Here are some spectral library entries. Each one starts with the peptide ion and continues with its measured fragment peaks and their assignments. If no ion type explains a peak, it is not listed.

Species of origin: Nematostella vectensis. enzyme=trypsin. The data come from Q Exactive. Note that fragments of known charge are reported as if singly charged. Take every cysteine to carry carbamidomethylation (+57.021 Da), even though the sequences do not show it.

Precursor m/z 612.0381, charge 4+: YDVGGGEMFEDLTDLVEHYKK
<peaks>
peak 86.097 51 imm. L/I
peak 102.055 15 imm. E
peak 104.053 31 imm. M
peak 110.072 9 imm. H
peak 120.081 100 imm. F
peak 129.102 19 y1-H2O
peak 130.086 7 y1-NH3
peak 136.076 31 imm. Y
peak 147.113 11 y1
peak 157.097 2 internal VG
peak 185.165 7 internal LV-CO
peak 187.071 6 internal GE
peak 199.071 3 internal TD-H2O
peak 201.123 15 internal DL-CO
peak 213.160 6 internal LV
peak 217.082 4 internal TD
peak 227.066 4 internal ED-H2O
peak 229.118 8 internal DL
peak 244.093 3 internal GGE
peak 245.077 7 internal ED
peak 249.123 12 internal FE-CO
peak 251.098 5 a2
peak 275.208 6 y2
peak 277.118 10 internal FE
peak 279.096 10 b2
peak 301.116 4 internal GGGE
peak 312.155 3 internal DLT-H2O
peak 330.165 5 internal DLT
peak 366.177 3 internal VEH
peak 392.144 11 internal FED
peak 438.271 4 y3
peak 516.277 4 y8²⁺
peak 566.807 6 y9²⁺
peak 575.330 7 y4
peak 623.350 4 y10²⁺
peak 678.270 10 b7
peak 704.375 7 y5
peak 745.379 8 y12²⁺
peak 803.439 9 y6
peak 809.314 3 b8
peak 916.530 6 y7
peak 1031.551 10 y8
peak 1132.620 5 y9
peak 1360.701 8 y11
peak 1471.731 6 y12-H2O
peak 1636.807 6 y13
</peaks>
Certainty: confident

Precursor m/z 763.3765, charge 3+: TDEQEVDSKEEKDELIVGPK
<peaks>
peak 189.087 17 a2
peak 217.082 49 b2
peak 240.098 15 internal EQ-H2O
peak 244.165 16 y2
peak 245.076 13 internal DE
peak 258.110 12 internal EQ
peak 301.187 35 y3
peak 328.117 12 b3-H2O
peak 346.126 17 b3
peak 400.256 21 y4
peak 474.184 6 b4
peak 513.344 8 y5
peak 603.227 6 b5
peak 785.414 4 y14-NH3²⁺
peak 870.497 34 y8
peak 971.997 19 y17²⁺
peak 998.592 8 y9
peak 1027.524 15 y18-H2O²⁺
peak 1028.008 14 y18-NH3²⁺
peak 1094.056 11 y19²⁺
peak 1127.645 10 y10
peak 1256.689 14 y11
peak 1471.800 50 y13
peak 1586.828 63 y14
peak 1685.895 73 y15
peak 1796.934 27 y16-H2O
peak 1814.936 100 y16
peak 1925.969 40 y17-NH3
peak 2055.048 19 y18-NH3
peak 2072.041 55 y18
peak 2187.080 12 y19
peak 2288.133 49 p
</peaks>
Certainty: confident